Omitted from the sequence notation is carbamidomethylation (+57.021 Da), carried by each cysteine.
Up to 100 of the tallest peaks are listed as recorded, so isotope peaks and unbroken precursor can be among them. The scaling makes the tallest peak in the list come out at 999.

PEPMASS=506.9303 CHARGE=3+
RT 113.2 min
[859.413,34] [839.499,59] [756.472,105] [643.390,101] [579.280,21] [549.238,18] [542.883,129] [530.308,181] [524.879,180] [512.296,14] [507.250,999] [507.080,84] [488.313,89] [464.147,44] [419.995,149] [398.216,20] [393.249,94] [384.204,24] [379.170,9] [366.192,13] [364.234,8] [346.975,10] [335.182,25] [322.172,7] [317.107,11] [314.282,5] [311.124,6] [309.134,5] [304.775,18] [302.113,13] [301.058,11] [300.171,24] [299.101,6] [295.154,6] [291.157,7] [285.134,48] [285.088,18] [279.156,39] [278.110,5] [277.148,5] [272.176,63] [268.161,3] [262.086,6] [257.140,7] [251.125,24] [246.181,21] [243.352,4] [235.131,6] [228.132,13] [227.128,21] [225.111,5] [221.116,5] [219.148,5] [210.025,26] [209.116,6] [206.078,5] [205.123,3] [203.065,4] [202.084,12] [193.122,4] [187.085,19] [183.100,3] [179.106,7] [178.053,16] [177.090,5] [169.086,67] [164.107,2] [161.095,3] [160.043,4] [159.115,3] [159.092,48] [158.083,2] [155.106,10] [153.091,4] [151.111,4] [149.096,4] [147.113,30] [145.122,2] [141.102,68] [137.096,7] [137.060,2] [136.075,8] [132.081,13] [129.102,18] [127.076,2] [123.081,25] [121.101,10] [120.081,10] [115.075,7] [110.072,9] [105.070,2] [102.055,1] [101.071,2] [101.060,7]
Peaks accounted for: 147.113 -> y1+; 246.181 -> y2+; 393.249 -> y3+; 530.308 -> y4+; 643.390 -> y5+; 756.472 -> y6+; 300.171 -> b2+; 129.102 -> y1-H2O+; 512.296 -> y4-H2O+; 272.176 -> a2+; 317.107 -> int DSN; 364.234 -> int LIH; 384.204 -> int HFV; 398.216 -> int IHF; 464.147 -> int DSNM(ox); 110.072 -> imm(H); 120.081 -> imm(F); 159.092 -> imm(W)
Call: LWDSNM(ox)LIHFVK [confident]
Modifications: oxidation on M6
Calculated mass: 1517.7701 Da
Precursor mass error: -0.7 ppm
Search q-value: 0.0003
From protein: Betaine lipid synthase (BTA1, Q6DN05)
Position in protein: 449-460
Taxon: Chlamydomonas reinhardtii

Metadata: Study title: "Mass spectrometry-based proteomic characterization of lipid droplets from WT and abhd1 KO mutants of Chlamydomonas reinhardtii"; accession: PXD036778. Sampled organism(s): Chlamydomonas reinhardtii. Sample details: material: isolated lipid droplets; treatment: nitrogen starvation; genotype: abhd1-2 knockout. The peptides come from proteins digested with trypsin. The instrument in this experiment was Q Exactive HF.